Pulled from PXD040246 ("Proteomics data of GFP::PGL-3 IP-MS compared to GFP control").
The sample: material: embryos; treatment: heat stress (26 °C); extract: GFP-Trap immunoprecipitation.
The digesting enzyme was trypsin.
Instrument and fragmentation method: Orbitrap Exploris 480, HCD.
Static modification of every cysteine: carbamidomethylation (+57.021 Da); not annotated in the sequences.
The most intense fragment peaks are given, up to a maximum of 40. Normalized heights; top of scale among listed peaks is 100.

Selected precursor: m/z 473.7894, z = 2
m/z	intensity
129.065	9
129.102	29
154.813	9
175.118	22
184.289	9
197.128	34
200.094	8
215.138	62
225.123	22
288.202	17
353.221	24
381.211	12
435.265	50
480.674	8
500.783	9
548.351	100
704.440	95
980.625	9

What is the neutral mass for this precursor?
Result 945.564 Da; calc: (m/z − 1.00728) × 2.

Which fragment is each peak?
175.118 [y(1)] | 288.202 [y(2)] | 435.265 [y(3)] | 548.351 [y(4)] | 704.440 [y(6)] | 225.123 [b(2)-H2O] | 381.211 [b(4)-H2O] | 215.138 [a(2)]

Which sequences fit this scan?
ELGVIFIR
P(correct): 0.99
Also possible: none found